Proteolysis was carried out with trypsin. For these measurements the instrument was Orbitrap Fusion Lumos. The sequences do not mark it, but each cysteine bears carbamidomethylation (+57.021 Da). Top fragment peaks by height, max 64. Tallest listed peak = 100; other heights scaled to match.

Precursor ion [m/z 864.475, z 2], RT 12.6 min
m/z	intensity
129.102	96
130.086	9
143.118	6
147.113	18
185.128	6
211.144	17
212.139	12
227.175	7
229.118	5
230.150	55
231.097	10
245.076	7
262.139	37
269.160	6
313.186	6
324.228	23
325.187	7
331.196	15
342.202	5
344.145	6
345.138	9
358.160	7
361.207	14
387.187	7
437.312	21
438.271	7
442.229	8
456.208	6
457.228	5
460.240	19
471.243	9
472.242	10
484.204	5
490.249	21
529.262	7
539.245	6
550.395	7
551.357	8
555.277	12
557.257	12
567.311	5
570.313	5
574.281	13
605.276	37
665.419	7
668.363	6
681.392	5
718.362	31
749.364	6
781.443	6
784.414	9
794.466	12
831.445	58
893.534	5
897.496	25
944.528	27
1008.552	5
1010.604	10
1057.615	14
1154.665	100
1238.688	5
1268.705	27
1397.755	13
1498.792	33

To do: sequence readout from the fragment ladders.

A precursor at m/z 864.475 with charge 2+ means a neutral mass of 1726.935 Da.

y ions read from the C-terminal end; the starting point is water plus a proton (19.018):
y1 147.113: +128.095 = K
y2 262.139: +115.026 = D
y3 361.207: +99.068 = V
y4 490.249: +129.042 = E
y5 605.276: +115.027 = D
y6 718.362: +113.086 = L/I
y7 831.445: +113.083 = L/I
y8 944.528: +113.083 = L/I
y9 1057.615: +113.087 = L/I
y10 1154.665: +97.050 = P
y11 1268.705: +114.040 = N
y12 1397.755: +129.050 = E
y13 1498.792: +101.037 = T
How far from the last y ion to MH+? 229.15 = a gap consistent with K + T

In the b series, reading runs from the N-terminus and begins at a proton (1.007):
b2 230.150: +229.143 = a gap consistent with K + T
b3 331.196: +101.046 = T
b4 460.240: +129.044 = E
b5 574.281: +114.041 = N
b7 784.414: +210.133 = a gap consistent with L/I + P
b8 897.496: +113.082 = L/I
b(n) 1238.688: +341.192 = a gap that this step does not resolve

Sequence with mass gaps: [gap 229.143]TENPLLLLDEVDK. Any L could be I.

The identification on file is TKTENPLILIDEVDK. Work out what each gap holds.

- TK: calculated 229.143, observed 229.143
Whole peptide: calculated 1726.935 Da, measured 1726.935.

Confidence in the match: confident
Identified fragments: 147.113 is y1, 262.139 is y2, 361.207 is y3, 490.249 is y4, 605.276 is y5, 718.362 is y6, 831.445 is y7, 944.528 is y8, 1057.615 is y9, 1154.665 is y10, 1268.705 is y11, 1397.755 is y12, 1498.792 is y13, 230.150 is b2, 331.196 is b3, 460.240 is b4, 574.281 is b5, 784.414 is b7, 897.496 is b8, 1238.688 is b11, 129.102 is y1-H2O, 130.086 is y1-NH3, 472.242 is y4-H2O, 212.139 is b2-H2O, 313.186 is b3-H2O, 442.229 is b4-H2O, 557.257 is b5-NH3, 211.144 is PL internal, 227.175 is LI internal, 229.118 is ID internal, 231.097 is TE internal, 245.076 is DE internal, 324.228 is PLI internal, 325.187 is NPL internal, 342.202 is LID internal, 344.145 is DEV internal, 345.138 is TEN internal, 358.160 is IDE internal, 437.312 is PLIL internal, 438.271 is NPLI internal, 457.228 is IDEV internal, 471.243 is LIDE internal, 550.395 is PLILI internal, 665.419 is PLILID internal